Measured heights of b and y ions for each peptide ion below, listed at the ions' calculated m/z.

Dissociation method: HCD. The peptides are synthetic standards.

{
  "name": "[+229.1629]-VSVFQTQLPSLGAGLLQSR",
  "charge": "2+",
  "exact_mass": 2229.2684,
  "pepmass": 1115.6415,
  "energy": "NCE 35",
  "mz": [175.119,262.151,329.239,390.210,416.271,501.291,503.294,515.339,616.378,662.407,673.399,744.436,790.466,801.458,891.514,914.542,1001.574,1019.572,1098.627,1132.656,1211.711,1316.741,1339.769,1429.825,1440.817,1486.847,1557.884,1568.875,1614.905,1715.944,1727.989,1815.012,1902.044],
  "i": [9,5,34,5,42,1,5,37,2,30,7,5,31,15,19,5,15,43,100,41,24,3,19,2,28,1,2,19,1,31,1,8,23],
  "annotation": ["y1","y2","b1","y3","b2","y10 2+","y4","b3","y5","b4","y6","y7","b5","y8","b6","y9","y10","b7","y11","b8","y12","b10","y13","b11","y14","b12","b13","y15","b14","y16","b15","y17","y18"]
}

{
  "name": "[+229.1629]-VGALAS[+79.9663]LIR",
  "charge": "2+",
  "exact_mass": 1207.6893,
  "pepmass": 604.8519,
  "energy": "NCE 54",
  "mz": [175.119,288.203,329.239,386.260,401.287,457.297,570.381,641.418],
  "i": [89,10,26,45,5,100,40,9],
  "annotation": ["y1","y2","b1","b2","y3","b3","b4","b5"]
}

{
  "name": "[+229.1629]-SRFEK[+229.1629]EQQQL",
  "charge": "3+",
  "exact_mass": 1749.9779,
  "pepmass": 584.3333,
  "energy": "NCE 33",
  "mz": [132.102,237.155,260.160,310.690,375.211,388.219,516.278,553.840,618.361,682.390,746.420,810.449],
  "i": [17,21,28,7,34,7,14,17,100,34,59,21],
  "annotation": ["y1","b2 2+","y2","b3 2+","b4 2+","y3","y4","b5 2+","b6 2+","b7 2+","b8 2+","b9 2+"]
}

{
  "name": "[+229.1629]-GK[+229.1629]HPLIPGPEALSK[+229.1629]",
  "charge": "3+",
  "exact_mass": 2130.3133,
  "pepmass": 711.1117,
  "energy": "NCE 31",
  "mz": [376.276,391.258,437.266,439.784,463.308,496.326,514.303,552.868,570.845,576.392,601.395,629.905,644.450,647.429,675.913,678.432,742.953,776.472,778.472,781.508,835.014,873.524,878.530,930.546,991.645,1027.599,1104.729,1140.683,1258.804,1350.819],
  "i": [8,12,6,5,13,52,44,100,5,9,3,8,2,8,2,9,2,2,3,10,1,7,1,9,7,71,27,6,1,2],
  "annotation": ["y1","b3 2+","y6 2+","b4 2+","y2","b5 2+","y8 2+","b6 2+","y9 2+","y3","b7 2+","b8 2+","b2","y4","y11 2+","b9 2+","b10 2+","y5","b11 2+","b3","b12 2+","y6","b13 2+","y7","b5","y8","b6","y9","b8","y11"]
}

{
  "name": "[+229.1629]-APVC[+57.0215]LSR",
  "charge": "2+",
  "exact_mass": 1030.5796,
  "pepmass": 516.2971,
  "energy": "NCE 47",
  "mz": [175.119,262.151,301.207,375.235,398.260,497.328,535.266,634.334,657.359,731.387,770.443],
  "i": [76,13,100,10,23,60,10,6,22,22,2],
  "annotation": ["y1","y2","b1","y3","b2","b3","y4","y5","b4","y6","b5"]
}

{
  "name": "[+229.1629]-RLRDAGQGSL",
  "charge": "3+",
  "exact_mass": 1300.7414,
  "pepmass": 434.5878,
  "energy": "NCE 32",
  "mz": [132.102,193.639,219.134,276.155,328.232,385.745,421.264,449.775,513.804,532.273,542.315,585.831],
  "i": [61,1,32,2,7,41,4,21,45,2,100,43],
  "annotation": ["y1","b1 2+","y2","y3","b3 2+","b4 2+","b5 2+","b6 2+","b7 2+","y6","b8 2+","b9 2+"]
}

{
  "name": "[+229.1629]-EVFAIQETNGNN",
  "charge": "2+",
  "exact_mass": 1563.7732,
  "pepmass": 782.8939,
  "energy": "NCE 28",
  "mz": [133.061,247.104,304.125,359.213,418.168,458.281,519.216,605.350,648.258,676.387,776.317,789.471,917.529,1046.572,1147.620,1261.663,1318.684],
  "i": [7,13,11,6,10,12,10,17,3,64,7,100,49,44,21,12,7],
  "annotation": ["y1","y2","y3","b1","y4","b2","y5","b3","y6","b4","y7","b5","b6","b7","b8","b9","b10"]
}